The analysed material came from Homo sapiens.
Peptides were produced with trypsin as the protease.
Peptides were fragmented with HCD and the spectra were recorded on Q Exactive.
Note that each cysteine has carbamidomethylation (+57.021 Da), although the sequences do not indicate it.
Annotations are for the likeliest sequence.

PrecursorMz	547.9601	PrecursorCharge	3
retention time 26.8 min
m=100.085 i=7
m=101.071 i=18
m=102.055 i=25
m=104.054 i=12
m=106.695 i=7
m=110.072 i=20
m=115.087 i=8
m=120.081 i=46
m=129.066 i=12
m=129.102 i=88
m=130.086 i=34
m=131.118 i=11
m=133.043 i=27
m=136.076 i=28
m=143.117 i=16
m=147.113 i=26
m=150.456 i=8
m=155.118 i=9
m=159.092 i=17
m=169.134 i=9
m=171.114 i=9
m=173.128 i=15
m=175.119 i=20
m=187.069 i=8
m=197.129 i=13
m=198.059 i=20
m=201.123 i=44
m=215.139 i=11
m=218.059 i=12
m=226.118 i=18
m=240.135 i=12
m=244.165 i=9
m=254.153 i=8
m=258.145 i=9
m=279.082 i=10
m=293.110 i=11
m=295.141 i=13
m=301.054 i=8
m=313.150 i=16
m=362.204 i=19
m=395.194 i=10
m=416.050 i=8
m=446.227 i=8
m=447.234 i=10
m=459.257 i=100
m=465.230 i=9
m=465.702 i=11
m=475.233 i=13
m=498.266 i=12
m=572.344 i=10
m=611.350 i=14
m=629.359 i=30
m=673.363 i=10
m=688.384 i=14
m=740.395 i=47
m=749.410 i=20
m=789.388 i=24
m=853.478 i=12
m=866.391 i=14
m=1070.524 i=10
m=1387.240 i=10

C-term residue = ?
K = lysine.

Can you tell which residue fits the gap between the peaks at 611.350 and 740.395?
Observed 129.045, residue mass 129.043, matched to glutamate (E).

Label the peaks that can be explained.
[(101.071, "Imm-Q"), (102.055, "Imm-E"), (120.081, "b3-H2O 2+"), (129.102, "y1-H2O"), (130.086, "y1-NH3"), (133.043, "Imm-C(cam)"), (147.113, "y1"), (226.118, "int. AGP"), (240.135, "b3-NH3"), (258.145, "y2-NH3"), (295.141, "int. PSQ-H2O"), (313.150, "int. PSQ"), (362.204, "y3"), (395.194, "y7 2+"), (459.257, "y4"), (498.266, "b6"), (572.344, "y5"), (611.350, "b7"), (629.359, "y6"), (740.395, "b8"), (789.388, "y7"), (853.478, "b9"), (1070.524, "b11")]

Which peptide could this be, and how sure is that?
1. KAGPGSLELCGLPSQK - 99%

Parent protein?
Ribosomal RNA processing protein 1 homolog B (RRP1B, Q14684), residues 574 to 589.

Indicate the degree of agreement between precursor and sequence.
The error is +1.8 ppm relative to the theoretical m/z of 547.9591.

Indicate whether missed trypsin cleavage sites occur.
1 in total, after K1.